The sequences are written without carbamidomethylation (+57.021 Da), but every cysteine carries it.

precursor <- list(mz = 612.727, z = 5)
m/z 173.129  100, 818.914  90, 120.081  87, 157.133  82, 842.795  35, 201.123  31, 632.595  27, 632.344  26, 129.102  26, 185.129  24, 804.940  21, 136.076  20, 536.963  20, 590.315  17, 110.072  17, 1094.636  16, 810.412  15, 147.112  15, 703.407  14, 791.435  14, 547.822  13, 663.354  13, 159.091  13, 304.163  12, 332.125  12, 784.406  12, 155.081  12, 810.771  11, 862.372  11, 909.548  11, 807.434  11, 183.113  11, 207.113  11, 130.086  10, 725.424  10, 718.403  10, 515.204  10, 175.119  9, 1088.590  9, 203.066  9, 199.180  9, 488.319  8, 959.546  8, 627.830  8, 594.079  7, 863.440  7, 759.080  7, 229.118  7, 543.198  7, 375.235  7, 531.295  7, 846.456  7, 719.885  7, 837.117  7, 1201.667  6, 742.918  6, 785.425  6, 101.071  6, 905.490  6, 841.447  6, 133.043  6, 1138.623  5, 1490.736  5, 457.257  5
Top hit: ALDSFPGPPKHWLFGHALEIQKTGGLDK 0.90
Modified residues: none | Theoretical neutral mass: 3058.6029 Da | Share of listed intensity explained: 38% | Bond coverage: 12 of 27 | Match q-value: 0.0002 | Protein: Cytochrome P450 4B1 (Cyp4b1, Q64462) | Taxon: Mus musculus
Fragment assignments: 101.07 [imm Q], 110.07 [imm H], 120.08 [imm F], 129.10 [y1-H2O], 130.09 [y1-NH3], 147.11 [y1], 157.13 [a2], 159.09 [imm W], 185.13 [b2], 590.32 [y6], 718.40 [y7], 759.08 [y20+++], 791.44 [y21+++], 807.43 [y15++], 842.80 [y23+++], 846.46 [y8], 959.55 [y9], 1088.59 [y10], 1201.67 [y11]

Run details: The origin of the sample is Mus musculus. Experimental condition: genotype: wild type; material: kidney; extract: integral membrane fraction (carbonate-extracted); time: adult. Digested with trypsin.